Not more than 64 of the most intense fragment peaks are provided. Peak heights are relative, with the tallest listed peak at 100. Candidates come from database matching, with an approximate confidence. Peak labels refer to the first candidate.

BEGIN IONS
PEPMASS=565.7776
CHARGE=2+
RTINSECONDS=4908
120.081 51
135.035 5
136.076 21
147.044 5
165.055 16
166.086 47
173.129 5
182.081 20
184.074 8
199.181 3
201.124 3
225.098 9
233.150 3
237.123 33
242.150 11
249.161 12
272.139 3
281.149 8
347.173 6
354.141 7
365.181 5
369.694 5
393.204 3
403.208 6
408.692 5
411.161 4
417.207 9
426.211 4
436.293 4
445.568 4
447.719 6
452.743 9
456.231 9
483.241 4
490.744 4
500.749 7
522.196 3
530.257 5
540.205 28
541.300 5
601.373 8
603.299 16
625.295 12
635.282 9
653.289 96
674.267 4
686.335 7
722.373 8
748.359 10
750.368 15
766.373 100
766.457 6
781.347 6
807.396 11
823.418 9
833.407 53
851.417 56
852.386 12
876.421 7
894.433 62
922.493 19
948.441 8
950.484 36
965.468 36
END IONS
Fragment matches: y1 +F at 166.086 | y2 +A at 237.123 | y3 +Q at 365.181 | b2 +SH at 225.098 | b3 +E at 354.141 | b4 +G at 411.161 | b5 +E at 540.205 | b6 +I at 653.289 | b7 +L at 766.373 | b8 +Q at 894.433 | b8^2 at 447.719 | b9 +A at 965.468 | b9^2 at 483.241 | y3-H2O at 347.173 | b5-H2O at 522.196 | b6-H2O at 635.282 | b7-H2O at 748.359 | b8-H2O at 876.421 | b9-NH3 at 948.441 | a6 at 625.295 | int. LQ at 242.150 | imm(F) at 120.081
Leading candidate: SHEGEILQAF
Confidence: confident, 99%
Mods: none
Monoisotopic mass: 1129.5404 Da
Mass error: +0.2 ppm
Explained intensity: 55%
Backbone bonds with an ion: 8 of 9
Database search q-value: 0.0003
Precursor neutral mass: 1129.541 Da
Order not fixed by the main ion series: S1-H2
Another precursor seems to contribute: NRGQFFTVY, charge 2, m/z 566.28; its peaks: y1 at 182.081 | y2 at 281.149 | b4 at 456.231 | b5 at 603.299 | b6 at 750.368 | b7 at 851.417 | b8 at 950.484

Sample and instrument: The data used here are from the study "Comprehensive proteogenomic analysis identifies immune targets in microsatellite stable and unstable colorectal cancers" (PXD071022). The biological source of the sample is Homo sapiens. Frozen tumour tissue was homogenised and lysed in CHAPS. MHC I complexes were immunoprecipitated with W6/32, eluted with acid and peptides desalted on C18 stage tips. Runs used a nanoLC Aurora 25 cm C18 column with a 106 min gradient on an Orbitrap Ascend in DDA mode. Conditions of this sample: material: primary tumor tissue (colon); clinical group: colorectal adenocarcinoma; extract: HLA class I peptides (W6/32 immunoprecipitation). Protease digestion: not performed. Which instrument? Orbitrap Ascend.